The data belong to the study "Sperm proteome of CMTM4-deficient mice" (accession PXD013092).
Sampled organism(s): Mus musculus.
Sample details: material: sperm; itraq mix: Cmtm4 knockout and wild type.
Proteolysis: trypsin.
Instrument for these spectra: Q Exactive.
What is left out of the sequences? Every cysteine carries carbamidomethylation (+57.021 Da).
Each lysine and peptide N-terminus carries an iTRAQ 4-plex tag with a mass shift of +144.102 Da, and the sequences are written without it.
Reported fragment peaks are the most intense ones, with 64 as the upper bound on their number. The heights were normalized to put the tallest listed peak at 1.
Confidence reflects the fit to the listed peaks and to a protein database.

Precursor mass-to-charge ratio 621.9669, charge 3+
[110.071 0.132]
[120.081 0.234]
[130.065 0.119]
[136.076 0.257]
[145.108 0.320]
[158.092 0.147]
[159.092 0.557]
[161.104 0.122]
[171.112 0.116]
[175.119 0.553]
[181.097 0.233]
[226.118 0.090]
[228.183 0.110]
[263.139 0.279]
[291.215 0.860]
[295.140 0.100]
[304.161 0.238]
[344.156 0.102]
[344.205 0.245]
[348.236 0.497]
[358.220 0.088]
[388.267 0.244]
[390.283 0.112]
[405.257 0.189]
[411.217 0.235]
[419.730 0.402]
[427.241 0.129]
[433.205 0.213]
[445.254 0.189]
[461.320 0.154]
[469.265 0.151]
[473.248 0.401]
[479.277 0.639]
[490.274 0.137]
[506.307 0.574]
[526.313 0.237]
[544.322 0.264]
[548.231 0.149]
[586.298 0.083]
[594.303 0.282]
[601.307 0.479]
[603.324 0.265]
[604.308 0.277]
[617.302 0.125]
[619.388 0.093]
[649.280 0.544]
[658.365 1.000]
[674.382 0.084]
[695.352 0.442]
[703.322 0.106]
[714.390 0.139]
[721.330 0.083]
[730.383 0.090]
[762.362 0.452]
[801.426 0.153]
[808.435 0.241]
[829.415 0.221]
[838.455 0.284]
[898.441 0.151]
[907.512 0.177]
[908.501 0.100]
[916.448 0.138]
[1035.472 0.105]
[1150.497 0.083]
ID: AGAEQLDSWLTDEER, 0.99
Calculated mass: 1862.8768 Da | Matched intensity: 34% | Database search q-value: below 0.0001 | Source protein: Tumor necrosis factor receptor type 1-associated DEATH domain protein (Tradd, Q3U0V2) | Residues: 120-134 | Protein's organism: Mus musculus | Observed mass: 1862.879 Da
Identified fragments: 145.108 -> cleaved tag; 158.092 -> y1-NH3; 159.092 -> immonium W; 175.119 -> y1; 304.161 -> y2; 344.205 -> b3; 433.205 -> y3; 445.254 -> a4; 473.248 -> b4; 548.231 -> y4; 601.307 -> b5; 649.280 -> y5; 714.390 -> b6; 762.362 -> y6; 801.426 -> a7; 829.415 -> b7; 898.441 -> b8-H2O; 916.448 -> b8; 1035.472 -> y8; 1150.497 -> y9